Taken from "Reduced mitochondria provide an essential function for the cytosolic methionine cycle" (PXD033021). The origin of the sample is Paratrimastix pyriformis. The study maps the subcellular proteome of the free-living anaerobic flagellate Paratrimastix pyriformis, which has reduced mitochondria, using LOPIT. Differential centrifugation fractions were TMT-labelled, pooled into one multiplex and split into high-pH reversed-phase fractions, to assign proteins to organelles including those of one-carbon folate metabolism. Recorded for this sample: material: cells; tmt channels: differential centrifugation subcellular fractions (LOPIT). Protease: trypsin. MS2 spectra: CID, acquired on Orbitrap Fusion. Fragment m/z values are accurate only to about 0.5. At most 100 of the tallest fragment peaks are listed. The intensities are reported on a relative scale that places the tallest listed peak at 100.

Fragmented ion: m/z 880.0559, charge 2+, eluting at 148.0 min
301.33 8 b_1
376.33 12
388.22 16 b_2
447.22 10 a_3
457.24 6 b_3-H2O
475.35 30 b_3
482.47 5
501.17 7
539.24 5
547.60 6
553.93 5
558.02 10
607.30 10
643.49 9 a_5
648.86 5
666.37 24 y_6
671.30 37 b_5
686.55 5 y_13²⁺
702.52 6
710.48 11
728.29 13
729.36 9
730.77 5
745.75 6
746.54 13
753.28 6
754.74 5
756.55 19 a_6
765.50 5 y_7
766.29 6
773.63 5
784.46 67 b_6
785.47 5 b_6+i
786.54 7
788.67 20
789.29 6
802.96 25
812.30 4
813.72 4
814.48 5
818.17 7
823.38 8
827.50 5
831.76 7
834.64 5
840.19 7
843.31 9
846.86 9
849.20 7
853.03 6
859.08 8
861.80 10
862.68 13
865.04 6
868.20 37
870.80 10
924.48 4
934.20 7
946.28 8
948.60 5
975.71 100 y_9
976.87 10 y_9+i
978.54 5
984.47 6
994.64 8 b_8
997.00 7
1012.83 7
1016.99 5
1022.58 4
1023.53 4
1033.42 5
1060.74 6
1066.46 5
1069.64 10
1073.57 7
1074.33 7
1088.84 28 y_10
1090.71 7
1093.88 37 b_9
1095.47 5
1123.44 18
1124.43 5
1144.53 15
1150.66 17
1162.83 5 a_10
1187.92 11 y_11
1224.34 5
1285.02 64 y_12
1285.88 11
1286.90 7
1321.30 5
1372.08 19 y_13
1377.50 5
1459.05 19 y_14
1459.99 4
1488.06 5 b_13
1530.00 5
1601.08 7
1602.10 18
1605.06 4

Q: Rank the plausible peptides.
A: (+229.16)-ASSPVLPLVPLALPR (99%)